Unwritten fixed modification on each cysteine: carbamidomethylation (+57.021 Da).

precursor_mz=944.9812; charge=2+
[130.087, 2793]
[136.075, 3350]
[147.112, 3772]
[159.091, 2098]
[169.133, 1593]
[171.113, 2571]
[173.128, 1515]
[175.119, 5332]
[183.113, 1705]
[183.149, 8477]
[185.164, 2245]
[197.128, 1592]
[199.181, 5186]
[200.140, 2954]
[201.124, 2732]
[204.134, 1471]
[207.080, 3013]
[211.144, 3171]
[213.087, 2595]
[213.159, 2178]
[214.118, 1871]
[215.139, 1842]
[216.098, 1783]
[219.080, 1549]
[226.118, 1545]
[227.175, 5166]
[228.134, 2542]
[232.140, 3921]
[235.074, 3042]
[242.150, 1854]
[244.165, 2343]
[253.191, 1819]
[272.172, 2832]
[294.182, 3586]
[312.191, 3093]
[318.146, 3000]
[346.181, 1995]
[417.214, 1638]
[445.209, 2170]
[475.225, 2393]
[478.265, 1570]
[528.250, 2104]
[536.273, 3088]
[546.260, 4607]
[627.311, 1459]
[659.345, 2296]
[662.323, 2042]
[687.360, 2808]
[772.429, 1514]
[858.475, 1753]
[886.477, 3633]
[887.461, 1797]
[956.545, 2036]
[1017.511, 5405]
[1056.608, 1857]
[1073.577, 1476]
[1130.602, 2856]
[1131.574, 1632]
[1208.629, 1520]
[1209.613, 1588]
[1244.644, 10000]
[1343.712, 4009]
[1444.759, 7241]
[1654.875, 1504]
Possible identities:
* M[Oxidation]SPITVNLMNLLAENGR (50%)
* M[Oxidation]SPLTVNLMNLLAENGR (50%)
Observed mass: 1887.948 Da
Fragment annotation, taking the likeliest candidate: 175.119: y1 | 207.080: a2 | 232.140: y2 | 235.074: b2 | 294.182: internal-PIT-H2O | 312.191: internal-PIT | 346.181: y3 | 417.214: a4 | 445.209: b4 | 475.225: y4 | 528.250: b5-H2O | 546.260: b5 | 627.311: b6-H2O | 659.345: y6 | 772.429: y7 | 886.477: y8 | 1017.511: y9 | 1130.602: y10 | 1244.644: y11 | 1343.712: b12 | 1444.759: y13 | 1654.875: y15

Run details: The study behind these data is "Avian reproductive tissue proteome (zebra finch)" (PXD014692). Sample: Taeniopygia guttata. Experimental condition: run type: fraction series; extract: RIPA buffer protein extract, SDS-PAGE in-gel tryptic digest. Peptides were produced with trypsin as the protease. Which instrument and fragmentation? Q Exactive and HCD.